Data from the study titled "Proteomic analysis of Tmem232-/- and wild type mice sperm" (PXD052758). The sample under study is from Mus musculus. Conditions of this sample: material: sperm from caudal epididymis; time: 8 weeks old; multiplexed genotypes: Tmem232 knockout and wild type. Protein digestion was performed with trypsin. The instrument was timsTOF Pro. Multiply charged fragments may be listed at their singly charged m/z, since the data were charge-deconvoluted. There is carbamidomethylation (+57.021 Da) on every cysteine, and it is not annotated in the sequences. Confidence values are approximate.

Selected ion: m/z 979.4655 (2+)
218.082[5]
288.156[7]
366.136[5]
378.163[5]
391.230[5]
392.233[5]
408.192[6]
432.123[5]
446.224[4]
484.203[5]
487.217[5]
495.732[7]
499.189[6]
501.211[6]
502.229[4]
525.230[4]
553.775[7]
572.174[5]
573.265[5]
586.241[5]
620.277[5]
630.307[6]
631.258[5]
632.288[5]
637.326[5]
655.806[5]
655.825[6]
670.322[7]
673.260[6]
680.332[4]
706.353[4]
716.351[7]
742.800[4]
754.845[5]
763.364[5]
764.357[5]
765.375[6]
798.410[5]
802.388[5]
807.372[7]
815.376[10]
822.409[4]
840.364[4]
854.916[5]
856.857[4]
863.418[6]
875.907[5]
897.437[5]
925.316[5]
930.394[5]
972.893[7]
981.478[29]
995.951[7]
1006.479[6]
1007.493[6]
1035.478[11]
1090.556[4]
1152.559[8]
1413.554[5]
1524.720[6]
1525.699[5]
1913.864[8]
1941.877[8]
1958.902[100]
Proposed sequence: AVTLHDQGTTQWADLSSQ
Estimated confidence: very likely
Mods: none; Elemental formula: C83H128N24O31; Monoisotopic mass: 1956.9177 Da; Error: -0.7 ppm; Share of listed intensity explained: 13%; Bonds covered: 7 of 17; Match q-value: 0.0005; From protein: Ubiquitin-like modifier-activating enzyme 1 (Uba1, Q02053); Residues: 98-115; Specificity: one end was not made by the enzyme; Order not shown by the fragments: A1-D6, T10-Q11, A13-D14, L15-Q18
Matched peaks:
- y6, 620.277
- b6, 637.326
- b7, 765.375
- b8, 822.409
- b17-H2O^2, 897.437
- b10-H2O, 1006.479
- b10-NH3, 1007.493
- y9, 1035.478
- b11, 1152.559
- b14, 1524.720